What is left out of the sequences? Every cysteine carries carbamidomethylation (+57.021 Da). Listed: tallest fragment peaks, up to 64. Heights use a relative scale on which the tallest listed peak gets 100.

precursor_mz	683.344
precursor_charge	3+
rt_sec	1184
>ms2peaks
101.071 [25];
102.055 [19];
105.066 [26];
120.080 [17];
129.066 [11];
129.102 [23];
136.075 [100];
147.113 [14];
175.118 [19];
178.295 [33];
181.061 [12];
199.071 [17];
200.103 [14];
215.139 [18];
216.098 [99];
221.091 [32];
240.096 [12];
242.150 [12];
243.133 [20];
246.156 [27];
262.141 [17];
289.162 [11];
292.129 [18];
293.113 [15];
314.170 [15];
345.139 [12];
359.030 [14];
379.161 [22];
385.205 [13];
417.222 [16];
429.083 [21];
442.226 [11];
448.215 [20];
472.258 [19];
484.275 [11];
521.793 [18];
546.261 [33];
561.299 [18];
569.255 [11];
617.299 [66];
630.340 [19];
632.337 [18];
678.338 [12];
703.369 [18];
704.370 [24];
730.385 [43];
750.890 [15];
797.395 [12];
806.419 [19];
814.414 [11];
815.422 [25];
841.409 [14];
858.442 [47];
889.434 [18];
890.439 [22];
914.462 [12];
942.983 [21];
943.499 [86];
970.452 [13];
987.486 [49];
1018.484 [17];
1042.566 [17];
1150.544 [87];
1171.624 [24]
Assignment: YGAQQDTIEVPEKDLVDK
Probability: 99%
Molecular formula: C89H142N22O33
Organism: Xenopus laevis
Observed mass: 2047.010 Da
Stretches of unproven order: D6-I8, P11-V16
Ions assigned: 147.113 (y1 +K), 262.141 (y2 +D), 943.499 (y8), 472.258 (y8(2+)), 1042.566 (y9 +V), 521.793 (y9(2+)), 1171.624 (y10 +E), 750.890 (y13(2+) +DTI), 914.462 (y16(2+) +AQQ), 942.983 (y17(2+) +G), 221.091 (b2 +YG), 292.129 (b3 +A), 129.102 (y1-H2O), 806.419 (y14-NH3(2+)), 345.139 (int QDT), 101.071 (imm(Q)), 102.055 (imm(E)), 136.075 (imm(Y))
Probably mixed in: LEAAVAQSEQQGEAALSDAR, charge 3, m/z 682.00; its peaks: 175.118 (y1), 243.133 (b2), 246.156 (y2), 314.170 (b3), 385.205 (b4), 448.215 (y4), 484.275 (b5), 561.299 (y5), 632.337 (y6), 703.369 (y7), 889.434 (y9)

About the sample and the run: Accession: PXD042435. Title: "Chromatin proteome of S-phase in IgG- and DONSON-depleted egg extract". The biological source of the sample is Xenopus laevis. Recorded for this sample: material: egg extract replicating chromatin; fraction: band 05. Enzymatic digestion was performed using trypsin. Acquired on Orbitrap Fusion Lumos.